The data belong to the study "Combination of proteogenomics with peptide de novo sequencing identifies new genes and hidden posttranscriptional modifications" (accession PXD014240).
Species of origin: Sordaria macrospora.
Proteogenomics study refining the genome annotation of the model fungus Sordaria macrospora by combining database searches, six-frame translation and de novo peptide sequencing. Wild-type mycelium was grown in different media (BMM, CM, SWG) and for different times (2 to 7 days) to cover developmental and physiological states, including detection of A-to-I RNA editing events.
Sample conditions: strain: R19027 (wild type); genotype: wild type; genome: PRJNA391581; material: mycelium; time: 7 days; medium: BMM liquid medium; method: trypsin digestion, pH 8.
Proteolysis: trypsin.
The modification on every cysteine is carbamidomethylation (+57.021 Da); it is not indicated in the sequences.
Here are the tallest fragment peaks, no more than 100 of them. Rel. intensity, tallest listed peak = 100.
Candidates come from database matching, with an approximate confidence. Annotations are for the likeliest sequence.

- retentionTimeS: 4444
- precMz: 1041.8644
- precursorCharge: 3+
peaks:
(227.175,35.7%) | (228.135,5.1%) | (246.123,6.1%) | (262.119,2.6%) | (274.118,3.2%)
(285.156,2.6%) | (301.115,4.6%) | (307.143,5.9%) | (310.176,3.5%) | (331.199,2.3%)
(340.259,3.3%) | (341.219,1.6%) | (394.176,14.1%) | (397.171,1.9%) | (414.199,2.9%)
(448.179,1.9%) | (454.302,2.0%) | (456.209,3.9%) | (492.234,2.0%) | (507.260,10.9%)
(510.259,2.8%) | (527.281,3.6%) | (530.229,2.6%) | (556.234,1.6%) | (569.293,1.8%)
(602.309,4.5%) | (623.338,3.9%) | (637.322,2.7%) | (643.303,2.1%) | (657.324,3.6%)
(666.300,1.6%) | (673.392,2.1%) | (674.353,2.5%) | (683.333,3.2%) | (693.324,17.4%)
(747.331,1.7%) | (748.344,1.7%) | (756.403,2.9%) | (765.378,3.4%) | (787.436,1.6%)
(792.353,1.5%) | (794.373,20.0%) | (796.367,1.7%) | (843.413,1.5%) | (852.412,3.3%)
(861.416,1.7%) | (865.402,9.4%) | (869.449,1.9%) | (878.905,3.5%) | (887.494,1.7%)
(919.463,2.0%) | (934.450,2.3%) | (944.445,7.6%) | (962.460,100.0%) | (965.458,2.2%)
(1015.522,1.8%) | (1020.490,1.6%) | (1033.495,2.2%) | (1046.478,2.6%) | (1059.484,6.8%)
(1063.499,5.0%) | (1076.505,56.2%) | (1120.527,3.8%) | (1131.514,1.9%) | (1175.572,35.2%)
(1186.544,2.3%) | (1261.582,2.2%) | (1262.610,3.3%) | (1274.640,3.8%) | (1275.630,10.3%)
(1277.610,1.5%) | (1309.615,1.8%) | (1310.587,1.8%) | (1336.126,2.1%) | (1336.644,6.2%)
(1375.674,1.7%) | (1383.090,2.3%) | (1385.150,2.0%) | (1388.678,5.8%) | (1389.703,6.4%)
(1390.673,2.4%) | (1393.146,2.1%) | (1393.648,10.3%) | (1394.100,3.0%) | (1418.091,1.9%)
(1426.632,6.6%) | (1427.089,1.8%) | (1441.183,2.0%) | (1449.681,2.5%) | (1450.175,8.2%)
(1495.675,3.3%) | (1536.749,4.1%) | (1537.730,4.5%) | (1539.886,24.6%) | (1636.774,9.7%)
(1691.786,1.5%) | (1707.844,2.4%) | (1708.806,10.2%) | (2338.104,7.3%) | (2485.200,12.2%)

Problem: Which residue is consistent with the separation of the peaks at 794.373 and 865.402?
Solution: Gap of 71.029 observed, consistent with residue mass 71.037 for alanine (A).

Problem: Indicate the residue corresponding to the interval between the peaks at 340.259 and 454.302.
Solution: The gap comes to 114.043. The residue that fits is asparagine (N), residue mass 114.043.

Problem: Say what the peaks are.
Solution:
mz,ion
307.143,y2
394.176,y3
507.260,y4
693.324,y6
794.373,y7
865.402,y8
962.460,y9
1076.505,y10
1175.572,y11
1274.640,y12
1388.678,y13
1707.844,y16
227.175,b2
340.259,b3
454.302,b4
787.436,b7
944.445,y9-H2O
1059.484,y10-NH3
623.338,b6-NH3
228.135,int IN
262.119,int FN
285.156,int ING
301.115,int NGE
341.219,int LIN
414.199,int INGE
456.209,int PATGE
569.293,int PATGEI

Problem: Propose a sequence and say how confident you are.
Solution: LLINGEFVEASDKATFNVVNPATGEISCK
Confidence: 99%

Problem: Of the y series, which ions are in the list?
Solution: y2, y3, y4, y6, y7, y8, y9, y10, y11, y12, y13 and y16.

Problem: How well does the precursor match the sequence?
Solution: Error in ppm: +3.8 (calculated m/z 1041.8604).

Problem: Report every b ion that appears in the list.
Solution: b2, b3, b4 and b7.

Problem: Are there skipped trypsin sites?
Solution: 1, namely after K13.